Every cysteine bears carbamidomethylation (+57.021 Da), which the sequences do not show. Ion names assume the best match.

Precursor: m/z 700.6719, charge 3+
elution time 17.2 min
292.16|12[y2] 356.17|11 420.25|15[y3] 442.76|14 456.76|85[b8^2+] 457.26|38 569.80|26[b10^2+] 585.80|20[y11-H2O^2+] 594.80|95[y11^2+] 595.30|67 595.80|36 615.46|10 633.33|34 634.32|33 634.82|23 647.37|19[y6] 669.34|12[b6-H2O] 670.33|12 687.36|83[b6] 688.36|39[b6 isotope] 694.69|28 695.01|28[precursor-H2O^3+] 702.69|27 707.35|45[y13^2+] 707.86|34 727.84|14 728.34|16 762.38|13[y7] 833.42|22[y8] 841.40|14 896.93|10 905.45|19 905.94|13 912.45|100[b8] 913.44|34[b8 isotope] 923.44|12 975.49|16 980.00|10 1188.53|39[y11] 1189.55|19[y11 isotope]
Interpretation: RKEASDPQPEEADGGLKSW - strong, 90%
PTMs: none
Elemental formula: C89H138N26O33
Calculated monoisotopic mass: 2098.9920 Da
Error: +0.9 ppm
Share of listed intensity explained: 59%
Cleavages seen: 8 of 18
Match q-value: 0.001
From protein: F-actin-capping protein subunit alpha-1 (CAPZA1, P52907)
Position in protein: 102-120
Species: Homo sapiens
Residues whose order the peaks leave open: R1-D6, P7-Q8, P9-E10, G14-L16, S18-W19

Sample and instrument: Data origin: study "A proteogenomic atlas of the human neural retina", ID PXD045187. The origin of the sample is Homo sapiens. Proteogenomic atlas of the healthy human neural retina, combining long-read RNA sequencing, whole-genome sequencing and shotgun proteomics to find novel transcript and protein isoforms. Neural retina from three donors without visual impairment was digested with several proteases to maximise coverage and searched against a custom database of predicted novel open reading frames. Experimental condition: material: neural retina; clinical group: healthy (no visual impairment). Enzyme: chymotrypsin. Instrument = timsTOF Pro 2. Fragment tolerance: 0.5 m/z.